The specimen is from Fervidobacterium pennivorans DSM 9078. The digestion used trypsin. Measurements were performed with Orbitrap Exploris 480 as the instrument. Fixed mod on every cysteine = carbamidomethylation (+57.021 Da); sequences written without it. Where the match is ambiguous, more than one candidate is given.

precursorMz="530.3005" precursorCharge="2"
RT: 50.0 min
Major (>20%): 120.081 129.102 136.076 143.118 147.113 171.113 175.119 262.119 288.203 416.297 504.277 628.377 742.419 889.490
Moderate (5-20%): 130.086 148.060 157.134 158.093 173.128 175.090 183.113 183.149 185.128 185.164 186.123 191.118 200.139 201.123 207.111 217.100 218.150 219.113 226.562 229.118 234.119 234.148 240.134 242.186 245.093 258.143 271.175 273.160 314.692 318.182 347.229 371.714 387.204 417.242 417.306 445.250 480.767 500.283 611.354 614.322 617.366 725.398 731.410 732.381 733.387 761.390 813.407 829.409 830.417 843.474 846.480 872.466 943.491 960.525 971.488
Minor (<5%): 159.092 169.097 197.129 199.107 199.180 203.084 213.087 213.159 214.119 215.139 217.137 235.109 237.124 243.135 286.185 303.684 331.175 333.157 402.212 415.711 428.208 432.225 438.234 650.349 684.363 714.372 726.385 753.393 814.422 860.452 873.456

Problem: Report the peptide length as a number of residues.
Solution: 9 residues in total.

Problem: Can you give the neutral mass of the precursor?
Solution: 1058.586 Da, obtained as 2 × (m/z − 1.00728).

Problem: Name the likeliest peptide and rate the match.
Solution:
- VAFNPDLRK (99%)

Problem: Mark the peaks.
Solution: imm F 120.081 | y1-H2O 129.102 | y1-NH3 130.086 | a2 143.118 | y1 147.113 | b2 171.113 | internal-AF-CO 191.118 | internal-DL-CO 201.123 | internal-PD 213.087 | internal-AF 219.113 | internal-DL 229.118 | internal-FN 262.119 | y2-NH3 286.185 | y5++ 314.692 | b3 318.182 | internal-AFN 333.157 | y6++ 371.714 | y3 416.297 | b4 432.225 | y7++ 445.250 | y8++ 480.767 | y5-NH3 611.354 | y5 628.377 | y6-NH3 725.398 | y6 742.419 | y7-NH3 872.466 | y7 889.490 | y8-NH3 943.491 | y8 960.525

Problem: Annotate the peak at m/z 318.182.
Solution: The annotation at m/z 318.182 is b3, which stands for the first 3 residues (VAF), charge 1+.

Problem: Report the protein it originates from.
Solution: Small ribosomal subunit protein uS9 (rpsI, H9U9R5), residues 90 to 98.

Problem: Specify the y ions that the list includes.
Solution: y1, y3, y5, y6, y7 and y8.

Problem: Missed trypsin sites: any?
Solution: The number of missed sites is 1: after R8.